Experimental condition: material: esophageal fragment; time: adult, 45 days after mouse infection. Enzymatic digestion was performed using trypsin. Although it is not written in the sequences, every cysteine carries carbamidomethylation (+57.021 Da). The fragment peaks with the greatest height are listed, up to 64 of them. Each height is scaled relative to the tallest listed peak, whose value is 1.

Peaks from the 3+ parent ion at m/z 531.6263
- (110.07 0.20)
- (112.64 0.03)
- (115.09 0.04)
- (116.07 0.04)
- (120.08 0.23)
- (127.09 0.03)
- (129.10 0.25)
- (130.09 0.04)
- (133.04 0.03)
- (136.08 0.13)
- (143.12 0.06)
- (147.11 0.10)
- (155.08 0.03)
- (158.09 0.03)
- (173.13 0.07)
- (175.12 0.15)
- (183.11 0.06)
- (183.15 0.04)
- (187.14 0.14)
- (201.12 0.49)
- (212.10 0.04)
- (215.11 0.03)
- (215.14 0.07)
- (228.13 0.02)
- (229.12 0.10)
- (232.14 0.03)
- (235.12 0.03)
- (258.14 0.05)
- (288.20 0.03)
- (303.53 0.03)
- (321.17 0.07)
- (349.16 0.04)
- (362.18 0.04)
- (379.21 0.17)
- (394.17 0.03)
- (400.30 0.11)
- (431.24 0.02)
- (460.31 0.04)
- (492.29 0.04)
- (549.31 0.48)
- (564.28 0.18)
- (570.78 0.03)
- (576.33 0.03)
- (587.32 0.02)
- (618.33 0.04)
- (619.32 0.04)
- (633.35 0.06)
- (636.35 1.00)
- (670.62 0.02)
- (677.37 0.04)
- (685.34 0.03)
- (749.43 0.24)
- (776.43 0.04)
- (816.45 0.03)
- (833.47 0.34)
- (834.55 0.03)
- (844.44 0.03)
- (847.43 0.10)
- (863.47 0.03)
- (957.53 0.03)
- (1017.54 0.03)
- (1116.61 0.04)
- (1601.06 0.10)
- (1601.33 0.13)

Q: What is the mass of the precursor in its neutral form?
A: Neutral mass: 1591.857 Da; formula: (m/z − 1.00728) × 3.

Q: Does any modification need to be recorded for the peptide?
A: No.

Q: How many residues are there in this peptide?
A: 16 residues in total.

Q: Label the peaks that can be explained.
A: 175.12 [y1], 232.14 [y2], 379.21 [y3], 492.29 [y4], 549.31 [y5], 636.35 [y6], 749.43 [y7], 863.47 [y8], 1017.54 [y10], 1116.61 [y11], 212.10 [b3], 349.16 [b4], 576.33 [b6], 633.35 [b7], 844.44 [b9], 957.53 [b10], 158.09 [y1-NH3], 215.11 [y2-NH3], 362.18 [y3-NH3], 618.33 [y6-H2O], 619.32 [y6-NH3], 321.17 [a4], 816.45 [a9], 127.09 [internal GP-CO], 155.08 [internal GP], 173.13 [internal LS-CO], 183.11 [internal LS-H2O], 201.12 [internal LS], 228.13 [internal NL], 235.12 [internal PH], 258.14 [internal LSG], 110.07 [immonium H], 120.08 [immonium F]

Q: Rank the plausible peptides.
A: GGPHKVGPNLSGLFGR (0.99)

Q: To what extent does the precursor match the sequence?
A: The theoretical value, m/z 531.6267, yields a relative error of -0.8 ppm.

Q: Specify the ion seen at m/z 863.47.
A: m/z 863.47 = y8; the last 8 residues (NLSGLFGR), charge 1+.

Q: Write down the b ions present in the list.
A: b3, b4, b6, b7, b9 and b10.

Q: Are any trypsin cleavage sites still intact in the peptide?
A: 1 altogether: after K5.